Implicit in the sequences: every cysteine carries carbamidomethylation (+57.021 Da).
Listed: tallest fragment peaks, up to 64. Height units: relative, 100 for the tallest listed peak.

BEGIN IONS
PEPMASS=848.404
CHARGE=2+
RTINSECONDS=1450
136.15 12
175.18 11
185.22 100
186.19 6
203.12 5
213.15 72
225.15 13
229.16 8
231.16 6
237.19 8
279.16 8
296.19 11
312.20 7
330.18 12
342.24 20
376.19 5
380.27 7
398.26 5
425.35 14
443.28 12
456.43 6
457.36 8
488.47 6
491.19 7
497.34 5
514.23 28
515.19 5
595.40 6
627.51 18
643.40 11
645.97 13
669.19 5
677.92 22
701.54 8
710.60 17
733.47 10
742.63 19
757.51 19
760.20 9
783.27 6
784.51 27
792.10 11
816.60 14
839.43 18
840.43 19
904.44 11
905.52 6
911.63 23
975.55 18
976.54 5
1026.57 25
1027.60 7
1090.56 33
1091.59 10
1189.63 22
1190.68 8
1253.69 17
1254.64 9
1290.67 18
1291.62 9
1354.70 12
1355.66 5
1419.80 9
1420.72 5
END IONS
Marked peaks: 136.15 imm. Y, 185.22 a2, 213.15 b2, 342.24 b3, 425.35 b4-H2O, 443.28 b4, 457.36 y4, 488.47 y9(2+), 497.34 y5-NH3, 514.23 y5, 515.19 y5 13C, 627.51 y11(2+), 643.40 y6, 677.92 y12(2+), 742.63 y13(2+), 757.51 y7, 792.10 y14(2+), 839.43 prec-H2O(2+), 904.44 y8, 905.52 y8 13C, 975.55 y9, 976.54 y9 13C, 1090.56 y10, 1091.59 y10 13C, 1253.69 y11, 1254.64 y11 13C, 1354.70 y12, 1355.66 y12 13C
Sequence: IVETYDAM[Oxidation]NEGGPRK
Conf.: 99%
Runners-up: none in contention
Elemental formula: C71H114N20O26S
Backbone bonds with an ion: 11 of 14
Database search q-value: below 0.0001
Source protein: 3-oxoacyl-(Acyl-carrier-protein) synthase 1 KasA (kasA, I7FPP0)
Order taken from the database: G12-K15

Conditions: Organism(s): Mycolicibacterium smegmatis. The proteins underwent trypsin digestion. Run on Orbitrap Fusion. The fragment scans are low resolution (about ±0.5 m/z).